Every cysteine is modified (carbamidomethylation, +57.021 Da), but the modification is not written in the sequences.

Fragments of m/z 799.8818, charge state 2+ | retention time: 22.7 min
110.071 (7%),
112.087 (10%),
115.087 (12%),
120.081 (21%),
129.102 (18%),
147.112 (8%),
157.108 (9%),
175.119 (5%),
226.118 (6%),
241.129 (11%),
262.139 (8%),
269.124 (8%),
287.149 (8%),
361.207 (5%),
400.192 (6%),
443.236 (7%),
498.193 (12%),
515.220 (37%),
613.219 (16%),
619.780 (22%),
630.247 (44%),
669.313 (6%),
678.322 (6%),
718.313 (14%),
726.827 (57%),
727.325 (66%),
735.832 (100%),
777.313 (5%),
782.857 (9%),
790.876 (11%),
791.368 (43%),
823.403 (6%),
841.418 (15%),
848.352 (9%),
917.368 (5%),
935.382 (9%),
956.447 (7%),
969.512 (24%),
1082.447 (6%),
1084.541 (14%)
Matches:
#1 RENDDFASFRVDK | confident
Modifications: none
Elemental formula: C68H103N21O24
Monoisotopic mass: 1597.7485 Da
Error: +0.4 ppm
Intensity explained: 70%
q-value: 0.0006
Taxon: Equus caballus
Measured neutral mass: 1597.749 Da
Labelled peaks:
110.071 (7%) (?),
112.087 (10%) (Imm-R-NH3),
115.087 (12%) (?),
120.081 (21%) (Imm-F),
129.102 (18%) (y1-H2O+),
147.112 (8%) (y1+),
157.108 (9%) (?),
175.119 (5%) (?),
226.118 (6%) (?),
241.129 (11%) (?),
262.139 (8%) (y2+),
269.124 (8%) (b2-NH3+),
287.149 (8%) (?),
361.207 (5%) (y3+),
400.192 (6%) (b3+),
443.236 (7%) (?),
498.193 (12%) (b4-NH3+),
515.220 (37%) (b4+),
613.219 (16%) (b5-NH3+),
619.780 (22%) (b10++),
630.247 (44%) (b5+),
669.313 (6%) (b11++),
678.322 (6%) (?),
718.313 (14%) (b12-NH3++),
726.827 (57%) (b12++),
727.325 (66%) (b12++ 13C),
735.832 (100%) (?),
777.313 (5%) (b6+),
782.857 (9%) (?),
790.876 (11%) (precursor-H2O++),
791.368 (43%) (precursor-NH3++),
823.403 (6%) (?),
841.418 (15%) (?),
848.352 (9%) (b7+),
917.368 (5%) (b8-H2O+),
935.382 (9%) (b8+),
956.447 (7%) (?),
969.512 (24%) (y8+),
1082.447 (6%) (b9+),
1084.541 (14%) (y9+)

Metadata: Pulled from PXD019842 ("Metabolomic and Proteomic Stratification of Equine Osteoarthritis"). This sample is of Equus caballus origin. Conditions of this sample: material: synovial fluid; extract: ProteoMiner depleted. Digestion of the proteins employed trypsin. Measured on Q Exactive.